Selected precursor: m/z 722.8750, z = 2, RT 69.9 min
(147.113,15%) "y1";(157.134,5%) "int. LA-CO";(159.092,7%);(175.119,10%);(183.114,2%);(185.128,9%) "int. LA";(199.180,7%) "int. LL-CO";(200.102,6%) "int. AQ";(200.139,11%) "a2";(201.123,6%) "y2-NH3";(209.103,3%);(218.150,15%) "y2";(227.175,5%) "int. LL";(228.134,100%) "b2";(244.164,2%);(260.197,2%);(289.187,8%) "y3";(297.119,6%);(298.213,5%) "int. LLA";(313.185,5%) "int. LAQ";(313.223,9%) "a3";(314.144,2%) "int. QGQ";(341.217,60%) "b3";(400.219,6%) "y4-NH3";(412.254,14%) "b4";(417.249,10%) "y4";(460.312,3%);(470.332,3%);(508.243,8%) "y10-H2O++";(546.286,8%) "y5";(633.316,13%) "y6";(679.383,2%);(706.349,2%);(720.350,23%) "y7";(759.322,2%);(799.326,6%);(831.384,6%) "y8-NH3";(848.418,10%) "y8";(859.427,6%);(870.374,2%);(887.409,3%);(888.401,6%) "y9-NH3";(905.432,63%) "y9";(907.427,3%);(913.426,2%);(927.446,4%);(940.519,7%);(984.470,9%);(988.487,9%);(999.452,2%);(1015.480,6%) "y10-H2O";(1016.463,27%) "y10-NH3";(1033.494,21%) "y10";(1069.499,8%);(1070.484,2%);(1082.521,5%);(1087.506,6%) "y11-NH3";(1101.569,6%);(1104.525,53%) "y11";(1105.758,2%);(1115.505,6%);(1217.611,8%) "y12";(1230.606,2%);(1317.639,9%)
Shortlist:
1) (carb)-ALLAQGQSSEQAAK (highly likely)
PTMs: carbamylation on the N-terminus
Formula: C59H101N19O23
Calculated monoisotopic mass: 1443.7318 Da
Precursor error: +2.5 ppm
Matched intensity: 80%
Bond coverage: 12 of 13
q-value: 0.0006
Species: Rattus norvegicus
Observed mass: 1443.735 Da

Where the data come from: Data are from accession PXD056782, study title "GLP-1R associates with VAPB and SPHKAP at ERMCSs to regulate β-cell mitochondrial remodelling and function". The sample under study is from Rattus norvegicus. Sample conditions: material: beta cell line (insulinoma cells); extract: anti-FLAG co-immunoprecipitate, on-bead tryptic digest. The enzyme used for digestion was trypsin. MS/MS on Q Exactive, fragmentation by HCD.